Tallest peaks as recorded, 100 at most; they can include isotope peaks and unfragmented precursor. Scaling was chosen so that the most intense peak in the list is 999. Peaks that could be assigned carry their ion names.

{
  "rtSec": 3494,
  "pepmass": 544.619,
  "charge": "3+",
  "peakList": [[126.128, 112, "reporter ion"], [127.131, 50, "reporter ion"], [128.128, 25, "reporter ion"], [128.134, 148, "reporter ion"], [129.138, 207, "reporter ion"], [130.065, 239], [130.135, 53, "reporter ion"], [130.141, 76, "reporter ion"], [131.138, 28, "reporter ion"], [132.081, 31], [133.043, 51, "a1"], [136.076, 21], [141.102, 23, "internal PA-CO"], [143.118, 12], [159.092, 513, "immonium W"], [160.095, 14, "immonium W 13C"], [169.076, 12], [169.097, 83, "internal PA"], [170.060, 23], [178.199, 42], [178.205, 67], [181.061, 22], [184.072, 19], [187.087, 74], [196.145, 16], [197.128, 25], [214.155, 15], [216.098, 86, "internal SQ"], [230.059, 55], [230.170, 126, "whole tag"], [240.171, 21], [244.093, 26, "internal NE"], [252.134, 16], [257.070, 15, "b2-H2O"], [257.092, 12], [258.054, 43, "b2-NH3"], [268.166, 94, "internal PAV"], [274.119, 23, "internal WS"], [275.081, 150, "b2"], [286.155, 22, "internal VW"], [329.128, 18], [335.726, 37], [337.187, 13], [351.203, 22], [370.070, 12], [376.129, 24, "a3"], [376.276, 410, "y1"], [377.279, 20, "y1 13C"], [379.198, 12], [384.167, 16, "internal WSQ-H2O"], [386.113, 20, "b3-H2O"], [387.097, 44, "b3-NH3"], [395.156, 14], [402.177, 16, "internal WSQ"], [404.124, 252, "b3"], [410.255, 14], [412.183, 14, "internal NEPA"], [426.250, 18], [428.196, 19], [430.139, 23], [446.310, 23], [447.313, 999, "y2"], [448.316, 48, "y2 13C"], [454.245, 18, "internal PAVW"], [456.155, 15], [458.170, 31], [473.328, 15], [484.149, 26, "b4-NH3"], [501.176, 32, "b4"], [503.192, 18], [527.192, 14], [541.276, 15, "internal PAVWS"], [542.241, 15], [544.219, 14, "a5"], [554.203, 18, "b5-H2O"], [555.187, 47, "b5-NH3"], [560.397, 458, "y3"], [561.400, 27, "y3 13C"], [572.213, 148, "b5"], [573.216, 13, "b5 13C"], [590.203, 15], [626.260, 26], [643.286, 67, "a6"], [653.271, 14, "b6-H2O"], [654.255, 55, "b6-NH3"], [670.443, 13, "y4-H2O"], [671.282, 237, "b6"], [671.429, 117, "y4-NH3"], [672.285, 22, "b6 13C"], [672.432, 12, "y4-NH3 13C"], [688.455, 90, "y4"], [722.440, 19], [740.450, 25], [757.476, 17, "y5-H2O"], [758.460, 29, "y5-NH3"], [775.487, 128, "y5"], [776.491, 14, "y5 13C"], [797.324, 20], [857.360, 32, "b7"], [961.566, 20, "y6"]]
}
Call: C[+57.0215]NEPAVWSQLAK[+229.1629] (99%)
Chemical formula: C69[13C]4H115N18[15N]O21S
Explained intensity: 83%
Bond coverage: 10 of 11
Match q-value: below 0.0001
Stretches of unproven order: C1-N2

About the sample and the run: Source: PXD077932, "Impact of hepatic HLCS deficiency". Sample origin: Mus musculus. The sample: run type: fraction series; material: liver; genotype: Hlcs floxed; time: 24 h fasted; tmt mix: eGFP-injected control and iCre-injected Hlcs liver knockout; fraction: 14. The protein sample was treated with trypsin for digestion. Instrument: Orbitrap Fusion Lumos; fragmentation: HCD.